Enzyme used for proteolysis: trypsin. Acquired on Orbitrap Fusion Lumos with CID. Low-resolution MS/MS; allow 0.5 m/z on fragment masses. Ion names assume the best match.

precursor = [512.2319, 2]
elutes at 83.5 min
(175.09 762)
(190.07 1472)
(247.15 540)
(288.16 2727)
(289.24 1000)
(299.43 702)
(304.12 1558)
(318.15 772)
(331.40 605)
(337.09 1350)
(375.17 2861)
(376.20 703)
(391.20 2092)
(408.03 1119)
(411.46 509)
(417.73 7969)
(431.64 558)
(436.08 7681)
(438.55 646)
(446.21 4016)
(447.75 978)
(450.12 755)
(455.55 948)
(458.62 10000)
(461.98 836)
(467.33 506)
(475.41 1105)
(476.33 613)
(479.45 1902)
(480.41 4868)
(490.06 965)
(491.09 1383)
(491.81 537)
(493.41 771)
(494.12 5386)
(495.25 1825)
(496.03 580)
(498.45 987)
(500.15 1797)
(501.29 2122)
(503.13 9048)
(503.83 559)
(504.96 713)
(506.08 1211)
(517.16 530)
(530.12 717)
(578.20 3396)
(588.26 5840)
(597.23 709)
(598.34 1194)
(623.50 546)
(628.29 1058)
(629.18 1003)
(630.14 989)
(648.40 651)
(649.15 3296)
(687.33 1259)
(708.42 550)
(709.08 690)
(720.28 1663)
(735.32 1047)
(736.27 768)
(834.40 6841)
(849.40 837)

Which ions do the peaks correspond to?
y1 +R: 175.09
y2 +E: 304.12
y3 +A: 375.17
y4 +A: 446.21
y5 +A: 517.16
y6 +A: 588.26
y7 +V: 687.33
y8 +M(ox): 834.40
y8^2: 417.73
b1 +(ac)-M(ox): 190.07
b2 +M(ox): 337.09
b3 +V: 436.08
b5 +AA: 578.20
b6 +A: 649.15
b7 +A: 720.28
b8 +E: 849.40
precursor-H2O^2: 503.13
y3 M+1: 376.20

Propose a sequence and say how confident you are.
(ac)-M(ox)M(ox)VAAAAER
P(correct): 0.99
Next best: nothing close